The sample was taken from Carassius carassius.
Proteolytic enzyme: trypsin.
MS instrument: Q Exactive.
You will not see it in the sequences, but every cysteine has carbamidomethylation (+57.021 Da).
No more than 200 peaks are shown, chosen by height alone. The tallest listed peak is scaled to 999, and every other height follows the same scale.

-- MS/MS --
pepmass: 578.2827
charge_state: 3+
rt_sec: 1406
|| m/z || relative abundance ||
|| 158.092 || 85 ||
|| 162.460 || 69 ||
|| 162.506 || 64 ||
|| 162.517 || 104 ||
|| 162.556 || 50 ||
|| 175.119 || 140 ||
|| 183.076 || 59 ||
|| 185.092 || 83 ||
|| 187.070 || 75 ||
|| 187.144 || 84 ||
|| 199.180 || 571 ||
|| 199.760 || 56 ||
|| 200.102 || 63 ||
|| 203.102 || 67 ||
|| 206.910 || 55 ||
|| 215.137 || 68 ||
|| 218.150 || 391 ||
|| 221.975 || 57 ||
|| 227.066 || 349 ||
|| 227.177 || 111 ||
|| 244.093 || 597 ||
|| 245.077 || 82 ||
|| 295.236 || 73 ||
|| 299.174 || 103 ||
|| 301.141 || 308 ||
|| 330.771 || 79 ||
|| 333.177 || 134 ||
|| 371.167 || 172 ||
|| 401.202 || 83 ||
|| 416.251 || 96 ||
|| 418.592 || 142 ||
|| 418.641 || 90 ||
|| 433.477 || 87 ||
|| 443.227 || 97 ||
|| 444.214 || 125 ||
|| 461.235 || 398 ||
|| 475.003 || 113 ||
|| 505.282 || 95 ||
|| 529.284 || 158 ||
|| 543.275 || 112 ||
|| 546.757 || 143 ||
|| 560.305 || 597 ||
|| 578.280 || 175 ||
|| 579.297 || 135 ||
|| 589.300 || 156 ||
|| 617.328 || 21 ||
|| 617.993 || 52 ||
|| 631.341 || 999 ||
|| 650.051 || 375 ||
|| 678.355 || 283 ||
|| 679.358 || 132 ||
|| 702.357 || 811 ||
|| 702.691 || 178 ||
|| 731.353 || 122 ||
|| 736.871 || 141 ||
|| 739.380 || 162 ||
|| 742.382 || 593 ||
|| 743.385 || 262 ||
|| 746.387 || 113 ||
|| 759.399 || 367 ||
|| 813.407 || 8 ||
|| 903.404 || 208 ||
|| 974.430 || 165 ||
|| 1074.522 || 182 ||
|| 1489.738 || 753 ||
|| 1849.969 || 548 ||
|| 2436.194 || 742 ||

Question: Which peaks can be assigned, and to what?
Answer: 187.070 int. DA | 200.102 int. AQ | 218.150 y2 | 227.066 b2-NH3 | 244.093 b2 | 245.077 int. DE | 333.177 y3 | 416.251 int. STKV | 443.227 y4-H2O | 444.214 y4-NH3 | 461.235 y4 | 543.275 y5-NH3 | 560.305 y5 | 578.280 precursor+++ | 631.341 y6 | 736.871 y14-NH3++ | 759.399 y7 | 813.407 y8-NH3 | 903.404 b8 | 1489.738 y14

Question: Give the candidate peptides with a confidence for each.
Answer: DQSTKVDEAQAVQDAK (secure, 99%)